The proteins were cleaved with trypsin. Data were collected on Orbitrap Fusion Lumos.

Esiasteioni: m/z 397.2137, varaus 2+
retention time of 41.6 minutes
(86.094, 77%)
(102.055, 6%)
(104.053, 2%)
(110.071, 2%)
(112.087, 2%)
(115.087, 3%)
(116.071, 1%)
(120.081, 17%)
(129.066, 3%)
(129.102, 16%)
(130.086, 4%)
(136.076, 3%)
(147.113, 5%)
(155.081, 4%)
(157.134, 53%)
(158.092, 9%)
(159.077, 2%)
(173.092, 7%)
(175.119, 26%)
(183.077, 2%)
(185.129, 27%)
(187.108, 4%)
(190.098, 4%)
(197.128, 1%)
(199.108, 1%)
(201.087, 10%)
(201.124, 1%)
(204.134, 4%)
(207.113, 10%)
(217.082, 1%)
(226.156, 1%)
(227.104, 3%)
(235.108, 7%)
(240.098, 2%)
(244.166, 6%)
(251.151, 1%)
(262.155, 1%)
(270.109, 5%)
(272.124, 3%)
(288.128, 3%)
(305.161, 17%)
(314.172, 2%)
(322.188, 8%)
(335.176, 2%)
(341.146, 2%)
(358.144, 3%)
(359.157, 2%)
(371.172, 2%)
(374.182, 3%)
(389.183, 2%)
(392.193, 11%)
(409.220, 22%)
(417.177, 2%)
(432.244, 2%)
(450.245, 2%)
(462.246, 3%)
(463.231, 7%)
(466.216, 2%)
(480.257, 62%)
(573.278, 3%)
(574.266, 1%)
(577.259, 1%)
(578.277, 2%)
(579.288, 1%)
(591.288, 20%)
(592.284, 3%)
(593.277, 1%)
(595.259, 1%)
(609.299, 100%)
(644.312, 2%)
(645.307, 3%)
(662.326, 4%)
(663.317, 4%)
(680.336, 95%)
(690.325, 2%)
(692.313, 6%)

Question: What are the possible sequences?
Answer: LAEASFR, 99%

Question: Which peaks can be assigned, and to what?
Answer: 609.299 y5, 680.336 y6, 480.257 y4, 157.134 a2, 185.129 b2, 175.119 y1, 409.220 y3, 591.288 y5-H2O, 305.161 y2-NH3, 120.081 F immonium, 392.193 y3-NH3, 201.087 AE internal, 207.113 SF-CO internal, 158.092 y1-NH3, 322.188 y2, 173.092 AE-CO internal, 463.231 y4-NH3, 235.108 SF internal, 102.055 E immonium, 662.326 y6-H2O, 272.124 AEA internal, 462.246 y4-H2O, 112.087 R-NH3 immonium, 183.077 AE-H2O internal, 314.172 b3, 159.077 AS internal, 359.157 AEAS internal

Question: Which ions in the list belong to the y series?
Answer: y1, y2, y3, y4, y5 and y6.

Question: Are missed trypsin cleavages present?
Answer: No missed sites.

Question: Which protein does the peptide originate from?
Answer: EF-hand domain-containing protein (g.40044, A0A1B6FWI5, Cuerna arida), residues 333 to 339 (not unique: other genes encoding it, 2).